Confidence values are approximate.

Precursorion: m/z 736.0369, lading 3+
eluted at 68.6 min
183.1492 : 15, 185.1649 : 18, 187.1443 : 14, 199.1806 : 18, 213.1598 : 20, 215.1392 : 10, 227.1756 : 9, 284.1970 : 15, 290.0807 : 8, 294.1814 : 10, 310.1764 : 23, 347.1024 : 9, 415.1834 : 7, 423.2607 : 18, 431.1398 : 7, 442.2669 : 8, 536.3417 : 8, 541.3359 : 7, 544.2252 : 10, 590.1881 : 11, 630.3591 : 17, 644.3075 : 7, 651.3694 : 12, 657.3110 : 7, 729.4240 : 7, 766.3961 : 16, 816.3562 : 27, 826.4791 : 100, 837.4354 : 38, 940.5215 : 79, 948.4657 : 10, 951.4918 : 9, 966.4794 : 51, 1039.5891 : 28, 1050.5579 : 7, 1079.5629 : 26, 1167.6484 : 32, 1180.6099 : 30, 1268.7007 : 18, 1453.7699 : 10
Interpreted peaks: [(310.1764, "y2 +YK"), (423.2607, "y3 +L"), (536.3417, "y4 +I"), (651.3694, "y5 +D"), (766.3961, "y6 +D"), (837.4354, "y7 +A"), (966.4794, "y8 +E"), (1079.5629, "y9 +L"), (1180.6099, "y10 +T"), (227.1756, "b2 +LI"), (644.3075, "b6"), (816.3562, "b8 +N[Deamidated]G"), (948.4657, "y8-H2O"), (199.1806, "a2"), (347.1024, "internal C[Carbamidomethyl]EG"), (415.1834, "internal ADDI"), (431.1398, "internal EADD")]
Assignment: LIC[Carbamidomethyl]EGAN[Deamidated]GPITLEADDILYK
Confidence: 95%
Runners-up: nothing close
Mods: carbamidomethylation on C3 and deamidation on N7
Precursor error: +0.6 ppm
Intensity explained: 41%
Protein match: Glutamate dehydrogenase (gluD, A0A0B7GUB4)
Order not fixed by the main ion series: C3-A6, N7-G8, P9-I10, Y19-K20

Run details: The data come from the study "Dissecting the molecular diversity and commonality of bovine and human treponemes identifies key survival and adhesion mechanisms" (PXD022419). Recorded for this sample: organism: Treponema phagedenis; material: cell pellet. Proteolysis: trypsin. Source instrument: Q Exactive.